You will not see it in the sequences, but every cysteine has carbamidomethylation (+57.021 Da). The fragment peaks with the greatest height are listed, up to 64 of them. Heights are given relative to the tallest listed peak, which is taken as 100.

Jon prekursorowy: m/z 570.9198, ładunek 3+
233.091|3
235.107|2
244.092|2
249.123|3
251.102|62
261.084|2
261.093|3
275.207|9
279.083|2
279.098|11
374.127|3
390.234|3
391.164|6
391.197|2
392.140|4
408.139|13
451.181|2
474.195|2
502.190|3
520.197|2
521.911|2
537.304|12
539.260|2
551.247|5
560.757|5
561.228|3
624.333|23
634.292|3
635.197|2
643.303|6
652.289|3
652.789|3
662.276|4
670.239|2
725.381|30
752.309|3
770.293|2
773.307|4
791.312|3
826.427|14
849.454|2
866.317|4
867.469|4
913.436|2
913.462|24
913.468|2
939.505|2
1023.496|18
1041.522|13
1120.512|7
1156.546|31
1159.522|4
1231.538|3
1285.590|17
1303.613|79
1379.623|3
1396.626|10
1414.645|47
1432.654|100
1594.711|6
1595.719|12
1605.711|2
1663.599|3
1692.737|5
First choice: DYEFDQSTTSFDKK
Assignment confidence: near certain
Mods: none
Formula: C75H107N17O29
Theoretical neutral mass: 1709.7421 Da
Precursor mass error: -2.6 ppm
Matched intensity: 75%
Backbone bonds with an ion: 12 of 13
Neutral mass: 1709.738 Da
Order not shown by the fragments: none
Identified fragments: 235.107 = SF internal, 244.092 = DQ internal, 251.102 = a2, 261.084 = b2-H2O, 275.207 = y2, 279.098 = b2, 390.234 = y3, 391.197 = FDK internal, 408.139 = b3, 451.181 = TSFD internal, 537.304 = y4, 624.333 = y5, 643.303 = y11-H2O^2, 670.239 = b5, 725.381 = y6, 826.427 = y7, 913.462 = y8, 1041.522 = y9, 1156.546 = y10, 1303.613 = y11, 1414.645 = y12-H2O, 1432.654 = y12, 1595.719 = y13

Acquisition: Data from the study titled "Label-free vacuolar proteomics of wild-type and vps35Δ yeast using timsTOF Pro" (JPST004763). The sample comes from Saccharomyces cerevisiae. Conditions of this sample: strain: BY4741; material: isolated vacuoles; genotype: vps35 deletion; time: stationary phase. The digestion used trypsin. Analysis was carried out on timsTOF Pro.